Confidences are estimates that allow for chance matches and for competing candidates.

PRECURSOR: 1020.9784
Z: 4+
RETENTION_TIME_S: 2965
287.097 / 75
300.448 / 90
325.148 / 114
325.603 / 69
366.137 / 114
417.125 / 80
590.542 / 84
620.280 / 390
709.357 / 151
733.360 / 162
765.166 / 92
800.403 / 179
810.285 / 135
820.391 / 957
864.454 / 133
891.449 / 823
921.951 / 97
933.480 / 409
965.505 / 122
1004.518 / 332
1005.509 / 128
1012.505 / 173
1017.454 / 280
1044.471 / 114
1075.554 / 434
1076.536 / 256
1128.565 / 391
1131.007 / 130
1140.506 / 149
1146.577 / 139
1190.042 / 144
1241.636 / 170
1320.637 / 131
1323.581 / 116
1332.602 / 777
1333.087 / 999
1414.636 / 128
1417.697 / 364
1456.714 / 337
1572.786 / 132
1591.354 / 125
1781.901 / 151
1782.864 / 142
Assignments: 287.10 internal NGD, 620.28 y5, 709.36 y14 2+, 733.36 y6, 800.40 b8, 820.39 y7, 933.48 y8, 1004.52 y9, 1017.45 b18 2+, 1075.55 y10, 1128.57 y11-H2O, 1131.01 b21-H2O 2+, 1146.58 y11, 1320.64 y13, 1323.58 b25-H2O 2+, 1332.60 b25 2+, 1417.70 y14
First choice: KSGSETPLPETDLAHC[+57.0215]FYSGTVNGDPSSAAALSLC[+57.0215]EGVR
Probability: 0.90
PTMs: carbamidomethylation on C16 and carbamidomethylation on C35
Precursor error: +0.1 ppm
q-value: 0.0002
Order not shown by the fragments: K1-L8, P9-Y18, S19-D25, C35-R39

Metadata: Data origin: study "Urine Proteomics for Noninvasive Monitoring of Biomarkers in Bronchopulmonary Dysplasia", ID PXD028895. The sample derives from Homo sapiens. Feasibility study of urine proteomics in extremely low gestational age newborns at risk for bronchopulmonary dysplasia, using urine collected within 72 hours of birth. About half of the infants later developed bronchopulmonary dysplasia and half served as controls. The sample: material: urine; time: within 72 hours of birth; extract: MStern Blotting tryptic digest. Protease used: trypsin. Data were collected with HCD fragmentation on Q Exactive.